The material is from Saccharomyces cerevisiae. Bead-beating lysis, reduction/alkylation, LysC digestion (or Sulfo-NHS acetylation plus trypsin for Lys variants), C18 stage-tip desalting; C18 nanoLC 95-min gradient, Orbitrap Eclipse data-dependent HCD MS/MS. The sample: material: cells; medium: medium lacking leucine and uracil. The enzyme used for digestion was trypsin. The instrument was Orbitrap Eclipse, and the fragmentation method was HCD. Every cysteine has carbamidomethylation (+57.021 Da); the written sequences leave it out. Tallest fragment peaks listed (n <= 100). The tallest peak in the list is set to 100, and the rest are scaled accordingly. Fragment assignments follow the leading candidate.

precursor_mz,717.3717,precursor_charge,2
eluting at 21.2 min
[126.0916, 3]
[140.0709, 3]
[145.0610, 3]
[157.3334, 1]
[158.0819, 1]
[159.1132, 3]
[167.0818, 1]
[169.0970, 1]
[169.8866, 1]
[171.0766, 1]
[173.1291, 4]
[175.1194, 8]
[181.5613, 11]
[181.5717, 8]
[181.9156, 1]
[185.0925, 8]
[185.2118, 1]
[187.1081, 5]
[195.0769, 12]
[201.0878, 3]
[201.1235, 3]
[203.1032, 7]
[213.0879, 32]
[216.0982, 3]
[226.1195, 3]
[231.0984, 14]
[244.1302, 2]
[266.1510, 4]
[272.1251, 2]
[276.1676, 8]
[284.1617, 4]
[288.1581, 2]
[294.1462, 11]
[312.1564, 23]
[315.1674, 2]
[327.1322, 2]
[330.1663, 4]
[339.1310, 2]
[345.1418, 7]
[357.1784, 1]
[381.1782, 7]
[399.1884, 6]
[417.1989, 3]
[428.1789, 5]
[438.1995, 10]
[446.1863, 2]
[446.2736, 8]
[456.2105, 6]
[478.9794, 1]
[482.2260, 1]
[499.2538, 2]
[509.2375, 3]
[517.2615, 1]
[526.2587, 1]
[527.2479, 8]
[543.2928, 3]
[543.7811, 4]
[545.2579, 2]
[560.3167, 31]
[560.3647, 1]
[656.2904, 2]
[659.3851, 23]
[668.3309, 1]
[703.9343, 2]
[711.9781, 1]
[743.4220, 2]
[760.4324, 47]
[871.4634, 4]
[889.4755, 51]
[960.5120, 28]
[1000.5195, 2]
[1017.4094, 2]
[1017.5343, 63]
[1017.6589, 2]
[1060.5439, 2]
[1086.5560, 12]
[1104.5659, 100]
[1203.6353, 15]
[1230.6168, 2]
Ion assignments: 126.0916 immonium K(ac)-NH3, 145.0610 int(SG), 159.1132 int(VS-CO), 169.0970 int(VS-H2O), 173.1291 int(TV-CO), 175.1194 y1, 187.1081 int(VS), 201.0878 int(AE), 201.1235 int(TV), 203.1032 a2, 213.0879 b2-H2O, 216.0982 int(SGA), 226.1195 int(VSG-H2O), 231.0984 b2, 244.1302 int(VSG), 276.1676 y2, 288.1581 int(TVS), 312.1564 b3-H2O, 315.1674 int(TVN), 330.1663 b3, 345.1418 int(SGAE), 399.1884 b4-H2O, 417.1989 b4, 446.2736 y3, 456.2105 b5-H2O, 517.2615 a6, 527.2479 b6-H2O, 543.2928 y4-NH3, 543.7811 y10-H2O(2+), 545.2579 b6, 560.3167 y4, 656.2904 b7-H2O, 659.3851 y5, 760.4324 y6, 871.4634 y7-H2O, 889.4755 y7, 960.5120 y8, 1017.5343 y9, 1086.5560 y10-H2O, 1104.5659 y10, 1203.6353 y11
Candidates, best first:
1. ETVSGAETVNK(ac)TR (confident, 99%)
Mods: acetylation on K11
Molecular formula: C58H100N18O24
Mass error: +9.1 ppm
Explained intensity: 81%
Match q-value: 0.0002
Protein: Phosphopantetheine adenylyltransferase (CAB4, P53332)
Position in protein: 241-253
Species: Saccharomyces cerevisiae